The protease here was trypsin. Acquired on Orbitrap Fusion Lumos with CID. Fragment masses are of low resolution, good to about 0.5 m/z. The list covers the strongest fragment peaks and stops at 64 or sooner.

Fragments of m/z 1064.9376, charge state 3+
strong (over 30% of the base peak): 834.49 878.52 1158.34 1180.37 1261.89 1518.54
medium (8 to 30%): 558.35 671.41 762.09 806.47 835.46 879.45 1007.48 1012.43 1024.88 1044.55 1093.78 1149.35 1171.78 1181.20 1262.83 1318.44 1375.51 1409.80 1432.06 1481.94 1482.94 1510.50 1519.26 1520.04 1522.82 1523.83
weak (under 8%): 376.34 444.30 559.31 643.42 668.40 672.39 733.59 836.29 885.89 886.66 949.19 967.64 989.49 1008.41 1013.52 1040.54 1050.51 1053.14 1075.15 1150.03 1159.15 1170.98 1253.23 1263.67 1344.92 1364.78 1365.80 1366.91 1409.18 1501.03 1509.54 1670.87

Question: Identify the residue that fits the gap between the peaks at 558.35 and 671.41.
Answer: The gap equals 113.06 and corresponds to leucine or isoleucine (L/I), which has a residue mass of 113.08.

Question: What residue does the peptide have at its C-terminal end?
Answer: Residue: lysine (K).

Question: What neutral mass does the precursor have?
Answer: 3191.791 Da, calculated as (m/z − 1.00728) × 3.

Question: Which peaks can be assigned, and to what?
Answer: 1180.37 -> y16^2, 1158.34 -> b16^2, 834.49 -> b5, 878.52 -> y5, 1261.89 -> y17^2, 671.41 -> b4, 1375.51 -> y19^2, 558.35 -> b3, 1044.55 -> b7, 879.45 -> y5 13C, 1432.06 -> y20^2, 1318.44 -> y18^2, 1007.48 -> y6, 762.09 -> y9^2, 1093.78 -> b15^2, 806.47 -> a5, 1522.82 -> y9, 1024.88 -> y13^2, 1149.35 -> b16-18^2, 672.39 -> b4 13C, 967.64 -> y12^2, 668.40 -> y3, 643.42 -> a4, 444.30 -> b2, 376.34 -> y1, 1344.92 -> b19^2, 1409.18 -> b20^2, 733.59 -> y8^2, 885.89 -> y11^2, 989.49 -> y6-18, 1670.87 -> b12, 1364.78 -> y7, 1008.41 -> y6 13C, 1365.80 -> y7 13C, 1075.15 -> y14^2, 559.31 -> b3 13C

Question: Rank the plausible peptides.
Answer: [TMT6plex]-TINLYPLTNYTFGTK[TMT6plex]EPLYEK[TMT6plex] (confidence 0.99)

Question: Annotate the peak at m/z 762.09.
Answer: That peak, m/z 762.09, is y9^2: the last 9 residues (GTKEPLYEK), charge 2+.

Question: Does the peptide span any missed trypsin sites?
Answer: The chain stayed uncut after K15, which makes 1.